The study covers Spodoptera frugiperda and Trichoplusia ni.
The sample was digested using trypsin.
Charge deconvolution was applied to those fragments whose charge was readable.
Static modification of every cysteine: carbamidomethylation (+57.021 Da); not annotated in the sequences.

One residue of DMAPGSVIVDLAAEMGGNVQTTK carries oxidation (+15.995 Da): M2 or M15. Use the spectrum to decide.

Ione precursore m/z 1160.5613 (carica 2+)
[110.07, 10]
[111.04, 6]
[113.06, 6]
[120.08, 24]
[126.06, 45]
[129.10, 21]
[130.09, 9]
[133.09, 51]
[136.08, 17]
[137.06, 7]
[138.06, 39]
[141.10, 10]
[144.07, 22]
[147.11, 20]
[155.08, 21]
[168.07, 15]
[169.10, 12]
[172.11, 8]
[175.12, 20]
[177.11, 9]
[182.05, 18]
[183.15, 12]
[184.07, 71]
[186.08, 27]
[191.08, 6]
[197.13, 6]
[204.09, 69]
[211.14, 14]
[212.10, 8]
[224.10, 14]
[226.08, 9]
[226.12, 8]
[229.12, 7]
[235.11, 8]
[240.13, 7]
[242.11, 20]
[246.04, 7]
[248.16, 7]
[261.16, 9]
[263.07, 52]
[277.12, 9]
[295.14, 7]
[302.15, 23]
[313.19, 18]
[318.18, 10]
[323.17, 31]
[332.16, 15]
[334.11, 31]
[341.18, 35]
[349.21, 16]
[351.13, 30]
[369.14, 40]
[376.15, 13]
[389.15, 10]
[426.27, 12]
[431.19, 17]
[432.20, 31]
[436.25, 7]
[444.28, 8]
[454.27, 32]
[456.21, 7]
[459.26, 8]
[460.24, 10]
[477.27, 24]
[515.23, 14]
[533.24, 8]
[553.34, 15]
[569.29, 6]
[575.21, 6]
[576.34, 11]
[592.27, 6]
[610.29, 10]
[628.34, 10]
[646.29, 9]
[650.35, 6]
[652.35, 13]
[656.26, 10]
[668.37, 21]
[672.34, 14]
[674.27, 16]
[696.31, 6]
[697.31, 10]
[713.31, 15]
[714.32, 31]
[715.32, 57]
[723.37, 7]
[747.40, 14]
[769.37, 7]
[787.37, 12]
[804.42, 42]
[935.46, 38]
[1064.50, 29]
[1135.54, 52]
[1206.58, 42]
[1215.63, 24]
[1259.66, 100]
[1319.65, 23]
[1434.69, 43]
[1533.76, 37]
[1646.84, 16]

Fits M2, not M15: b2 at 263.07, y11 at 1135.54 and y14 at 1434.69. The modification is located at M2, i.e. DM(+15.99)APGSVIVDLAAEMGGNVQTTK.

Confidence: 0.99
Fragment annotation: 129.10 is y1-H2O | 130.09 is y1-NH3 | 147.11 is y1 | 224.10 is int. PGS-H2O | 226.12 is int. APG | 242.11 is int. PGS | 248.16 is y2 | 263.07 is b2 | 334.11 is b3 | 341.18 is int. PGSV | 349.21 is y3 | 389.15 is int. AEMG | 454.27 is int. PGSVI | 459.26 is y4-H2O | 460.24 is y4-NH3 | 477.27 is y4 | 553.34 is int. PGSVIV | 575.21 is b6 | 610.29 is b7-CH4SO | 723.37 is b8-CH4SO | 747.40 is y7 | 787.37 is b8 | 804.42 is y8 | 935.46 is y9 | 1064.50 is y10 | 1135.54 is y11 | 1206.58 is y12 | 1319.65 is y13 | 1434.69 is y14 | 1533.76 is y15 | 1646.84 is y16